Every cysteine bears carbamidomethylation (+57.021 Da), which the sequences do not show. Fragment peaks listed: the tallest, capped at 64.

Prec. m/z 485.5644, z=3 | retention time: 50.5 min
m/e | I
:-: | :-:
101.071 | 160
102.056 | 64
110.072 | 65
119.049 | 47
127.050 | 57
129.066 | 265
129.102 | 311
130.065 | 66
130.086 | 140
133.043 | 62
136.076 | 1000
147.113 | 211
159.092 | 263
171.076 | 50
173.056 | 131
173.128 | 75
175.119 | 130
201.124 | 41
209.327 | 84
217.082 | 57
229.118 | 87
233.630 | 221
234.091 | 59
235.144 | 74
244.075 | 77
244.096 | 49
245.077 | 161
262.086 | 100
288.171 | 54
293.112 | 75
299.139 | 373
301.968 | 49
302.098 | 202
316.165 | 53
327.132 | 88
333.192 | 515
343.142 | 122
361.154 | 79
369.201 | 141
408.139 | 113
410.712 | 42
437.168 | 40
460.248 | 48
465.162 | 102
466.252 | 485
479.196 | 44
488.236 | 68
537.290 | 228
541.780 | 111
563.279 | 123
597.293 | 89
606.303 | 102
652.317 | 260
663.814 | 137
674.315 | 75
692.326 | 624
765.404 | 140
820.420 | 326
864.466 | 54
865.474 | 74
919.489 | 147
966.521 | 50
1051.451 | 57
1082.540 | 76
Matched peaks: 101.071 -> a2, 102.056 -> imm(E), 129.066 -> b2, 129.102 -> y1-H2O, 130.086 -> y1-NH3, 136.076 -> imm(Y), 147.113 -> y1, 159.092 -> imm(W), 173.056 -> internal-GD, 217.082 -> internal-DE-CO, 244.096 -> b3, 245.077 -> internal-DE, 293.112 -> internal-EY, 302.098 -> internal-GDE, 316.165 -> y2-NH3, 333.192 -> y2, 408.139 -> internal-DEY, 410.712 -> y6(2+), 460.248 -> y7(2+), 465.162 -> internal-GDEY, 488.236 -> internal-KETE, 541.780 -> y8(2+), 563.279 -> y4, 597.293 -> y9-H2O(2+), 606.303 -> y9(2+), 663.814 -> y10(2+), 674.315 -> y5-H2O, 692.326 -> y5, 820.420 -> y6, 919.489 -> y7
Shortlist:
1. AGDEYVKETEWK | 99%
Mass error: -0.8 ppm; Intensity explained: 61%; Bonds covered: 9 of 11; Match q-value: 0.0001; Precursor neutral mass: 1453.671 Da; Order not shown by the fragments: A1-G2, T9-E10
Probable co-eluting peptide: YYCTVIDAPGHR (3+), giving 175.119 -> y1, 327.132 -> b2, 369.201 -> y3, 466.252 -> y4, 537.290 -> y5, 652.317 -> y6, 765.404 -> y7, 864.466 -> y8

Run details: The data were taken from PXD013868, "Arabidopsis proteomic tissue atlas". Source organism: Arabidopsis thaliana. The digestion used trypsin. The mass spectrometer used was Q Exactive HF, with HCD as the fragmentation method.